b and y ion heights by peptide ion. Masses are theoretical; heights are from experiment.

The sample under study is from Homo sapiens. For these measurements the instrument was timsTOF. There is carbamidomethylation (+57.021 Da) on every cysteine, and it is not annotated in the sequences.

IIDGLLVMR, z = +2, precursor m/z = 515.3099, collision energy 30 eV
  (306.159 873) y2
  (399.224 873) b4
  (405.228 2131) y3
  (512.308 442) b5
  (518.312 1270) y4
  (631.396 1088) y5
  (688.417 2404) y6
  (803.444 10000) y7
  (916.528 952) y8

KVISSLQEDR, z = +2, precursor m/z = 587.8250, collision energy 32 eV
  (228.171 810) b2
  (290.146 3682) y2
  (341.255 1945) b3
  (419.188 3103) y3
  (428.287 3936) b4
  (515.319 1552) b5
  (547.247 2917) y4
  (628.403 1968) b6
  (660.331 2708) y5
  (747.363 3032) y6
  (756.461 1436) b7
  (834.395 6250) y7
  (885.504 1759) b8
  (947.479 10000) y8
  (1000.531 995) b9
  (1046.548 1829) y9

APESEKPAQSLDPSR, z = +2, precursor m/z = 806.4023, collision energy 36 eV
  (359.204 9009) y3
  (587.315 6758) y5
  (642.309 5317) b6
  (674.347 7295) y6
  (739.362 7837) b7
  (810.399 4866) b8
  (938.458 6309) b9
  (970.495 10000) y9
  (1098.590 2793) y10
  (1253.601 4414) b12

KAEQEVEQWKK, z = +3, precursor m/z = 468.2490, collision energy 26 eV
  (409.232 5225) y6 2+
  (586.283 4851) b5
  (589.346 3582) y4
  (602.304 10000) y9 2+
  (637.822 8955) y10 2+
  (685.352 5371) b6
  (718.388 7163) y5
  (817.457 4104) y6

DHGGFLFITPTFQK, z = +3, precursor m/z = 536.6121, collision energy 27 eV
  (310.674 9688) y5 2+
  (361.198 7207) y6 2+
  (494.748 4883) b9 2+
  (514.204 4031) b5
  (523.287 5195) y4
  (620.340 10000) y5
  (621.350 2404) y10 2+
  (627.289 3257) b6
  (678.372 4341) y12 2+
  (721.388 6436) y6
  (774.357 7285) b7
  (834.472 2712) y7
  (887.441 2869) b8
  (981.540 2869) y8
  (988.489 5425) b9

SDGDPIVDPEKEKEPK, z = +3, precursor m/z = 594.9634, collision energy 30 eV
  (244.166 3179) y2
  (260.088 2710) b3
  (375.115 3037) b4
  (492.772 5703) y8 2+
  (550.285 4673) y9 2+
  (585.251 4207) b6
  (599.819 3691) y10 2+
  (630.346 1963) y5
  (656.361 3271) y11 2+
  (704.888 10000) y12 2+
  (758.441 3225) y6
  (762.401 6167) y13 2+
  (790.912 4392) y14 2+
  (799.347 5420) b8
  (848.425 4673) y15 2+
  (984.536 2196) y8
  (1099.563 3037) y9
  (1198.631 2103) y10
  (1311.715 1542) y11
  (1408.768 1355) y12

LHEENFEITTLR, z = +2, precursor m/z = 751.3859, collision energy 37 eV
  (251.150 10000) b2
  (288.203 4285) y2
  (380.193 4631) b3
  (490.298 4385) y4
  (509.235 5269) b4
  (603.382 3301) y5
  (623.278 3350) b5
  (732.425 3499) y6
  (770.347 3203) b6
  (879.493 2463) y7
  (899.389 3152) b7
  (993.536 5566) y8
  (1122.579 2266) y9
  (1251.622 5864) y10